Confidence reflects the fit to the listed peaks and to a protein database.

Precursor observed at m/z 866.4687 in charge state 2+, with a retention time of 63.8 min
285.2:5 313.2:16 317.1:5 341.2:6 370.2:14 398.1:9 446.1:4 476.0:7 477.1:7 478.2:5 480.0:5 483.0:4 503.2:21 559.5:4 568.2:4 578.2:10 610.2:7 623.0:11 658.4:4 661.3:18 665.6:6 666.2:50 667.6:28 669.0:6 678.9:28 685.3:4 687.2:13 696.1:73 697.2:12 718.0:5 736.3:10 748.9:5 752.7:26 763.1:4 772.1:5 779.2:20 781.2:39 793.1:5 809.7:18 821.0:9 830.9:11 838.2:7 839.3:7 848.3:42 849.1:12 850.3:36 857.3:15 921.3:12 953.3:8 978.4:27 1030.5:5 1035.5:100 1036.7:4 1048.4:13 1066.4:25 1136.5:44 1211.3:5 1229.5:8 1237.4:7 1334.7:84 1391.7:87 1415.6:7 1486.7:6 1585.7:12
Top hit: IGGIGPTTGGAAIYGEAVK
Est. probability: 99%
Mass error: +1.5 ppm | Measured neutral mass: 1730.923 Da
Fragment ions: {"317.1": "y3 +AVK", "446.1": "y4 +E", "503.2": "y5 +G", "666.2": "y6 +Y", "779.2": "y7 +I", "850.3": "y8 +A", "921.3": "y9 +A", "978.4": "y10 +G", "1035.5": "y11 +G", "1136.5": "y12 +T", "1237.4": "y13 +T", "1334.7": "y14 +P", "1391.7": "y15 +G", "696.1": "y15(2+)", "752.7": "y16(2+) +I", "781.2": "y17(2+) +G", "809.7": "y18(2+) +G", "341.2": "b4", "398.1": "b5 +G", "953.3": "b12", "1066.4": "b13 +I", "1229.5": "b14 +Y", "1415.6": "b16 +GE", "1585.7": "b18 +AV", "610.2": "y13-H2O(2+)", "687.2": "y15-H2O(2+)", "477.1": "b6-H2O", "578.2": "b7-H2O", "736.3": "b9-H2O", "1048.4": "b13-H2O", "313.2": "a4", "370.2": "a5", "568.2": "a7", "857.3": "precursor-H2O(2+)"}

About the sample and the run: Digestion was done with trypsin. The mass spectrometer used was Orbitrap Fusion Lumos, with CID as the fragmentation method. Low-resolution MS/MS; allow 0.5 m/z on fragment masses.